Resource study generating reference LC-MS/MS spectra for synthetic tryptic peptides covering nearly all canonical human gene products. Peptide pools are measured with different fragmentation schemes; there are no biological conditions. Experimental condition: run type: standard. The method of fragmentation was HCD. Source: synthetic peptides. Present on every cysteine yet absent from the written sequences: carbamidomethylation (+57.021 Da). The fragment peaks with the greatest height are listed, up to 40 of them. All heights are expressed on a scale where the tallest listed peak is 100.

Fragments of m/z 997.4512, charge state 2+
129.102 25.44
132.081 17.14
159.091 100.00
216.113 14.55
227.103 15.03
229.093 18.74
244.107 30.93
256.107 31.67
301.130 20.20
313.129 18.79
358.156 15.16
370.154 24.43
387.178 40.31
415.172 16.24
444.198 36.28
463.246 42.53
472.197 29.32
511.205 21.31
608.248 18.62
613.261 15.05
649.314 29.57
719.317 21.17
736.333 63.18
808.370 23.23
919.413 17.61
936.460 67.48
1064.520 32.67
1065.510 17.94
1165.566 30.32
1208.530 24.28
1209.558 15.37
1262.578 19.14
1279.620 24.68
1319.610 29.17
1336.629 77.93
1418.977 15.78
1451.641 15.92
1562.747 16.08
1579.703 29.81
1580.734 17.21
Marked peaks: y3 463.246 | y5 649.314 | y6 736.333 | y8 936.460 | y9 1064.520 | y10 1165.566 | y11 1279.620 | y12 1336.629 | y14 1579.703 | b4 229.093 | b5 415.172 | b6 472.197 | y1-H2O 129.102 | y6-NH3 719.317 | y11-NH3 1262.578 | y12-NH3 1319.610 | a5 387.178 | a6 444.198 | GW-CO internal 216.113 | GW internal 244.107 | GGW internal 301.130 | imm(W) 159.091
Peptide candidates:
1. GGGGWGWGNTQSLSGECRK [99%]
Modified residues: only the fixed ones | Molecular formula: C83H124N28O28S | Monoisotopic mass: 1992.8861 Da | Bond coverage: 11 of 18 | Neutral mass: 1992.888 Da | Residues the ladder does not order: S12-L13, G15-E16, C17-K19